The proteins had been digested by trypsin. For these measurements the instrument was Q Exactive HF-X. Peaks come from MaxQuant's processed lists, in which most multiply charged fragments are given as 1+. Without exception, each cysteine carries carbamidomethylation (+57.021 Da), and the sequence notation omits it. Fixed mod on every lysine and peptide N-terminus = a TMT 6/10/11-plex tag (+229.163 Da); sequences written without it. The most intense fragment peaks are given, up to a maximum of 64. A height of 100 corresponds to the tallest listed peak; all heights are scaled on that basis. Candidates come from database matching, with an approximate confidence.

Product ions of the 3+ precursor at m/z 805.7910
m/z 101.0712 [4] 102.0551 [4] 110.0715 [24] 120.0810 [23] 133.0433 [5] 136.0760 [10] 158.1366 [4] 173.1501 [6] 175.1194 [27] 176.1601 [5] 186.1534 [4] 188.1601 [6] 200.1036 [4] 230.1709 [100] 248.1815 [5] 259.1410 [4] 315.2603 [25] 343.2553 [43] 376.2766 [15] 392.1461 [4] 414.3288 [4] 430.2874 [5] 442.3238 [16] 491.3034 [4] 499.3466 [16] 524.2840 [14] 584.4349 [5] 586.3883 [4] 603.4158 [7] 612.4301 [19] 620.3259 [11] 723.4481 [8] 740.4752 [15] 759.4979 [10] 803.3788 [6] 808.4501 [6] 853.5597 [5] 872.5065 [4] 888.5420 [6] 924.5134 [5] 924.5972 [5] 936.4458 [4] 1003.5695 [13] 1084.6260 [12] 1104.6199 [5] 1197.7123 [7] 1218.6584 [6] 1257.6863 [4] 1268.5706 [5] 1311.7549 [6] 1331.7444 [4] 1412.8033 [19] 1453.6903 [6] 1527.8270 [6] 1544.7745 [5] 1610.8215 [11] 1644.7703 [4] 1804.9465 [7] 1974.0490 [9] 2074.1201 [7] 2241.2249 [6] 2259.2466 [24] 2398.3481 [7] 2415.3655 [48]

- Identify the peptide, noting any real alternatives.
  LVGLFEDTNLCAIHAKR - 99%

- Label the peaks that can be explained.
  cleaved tag at 230.1709; p at 2415.3655; b1 at 343.2553; y1 at 175.1194; a1 at 315.2603; imm(H) at 110.0715; imm(F) at 120.0810; b4 at 612.4301; y10 at 1412.8033; b2 at 442.3238; b3 at 499.3466; y4 at 740.4752; b7 at 1003.5695; y7 at 1084.6260; b5 at 759.4979; y15 at 1974.0490; y4-NH3 at 723.4481; y3 at 603.4158; y8 at 1197.7123; b6 at 888.5420; y9 at 1311.7549; y11 at 1527.8270; b9 at 1218.6584; y6 at 924.5972; y5 at 853.5597; b8 at 1104.6199; imm(C(cam)) at 133.0433; a4 at 584.4349; b10 at 1331.7444; imm(E) at 102.0551; a2 at 414.3288; internal FED at 392.1461; y3-NH3 at 586.3883

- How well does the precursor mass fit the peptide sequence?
  The calculated m/z comes out at 805.7909, for an error of +0.1 ppm.

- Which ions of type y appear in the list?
  y1, y3, y4, y5, y6, y7, y8, y9, y10, y11 and y15.

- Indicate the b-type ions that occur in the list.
  b1, b2, b3, b4, b5, b6, b7, b8, b9 and b10.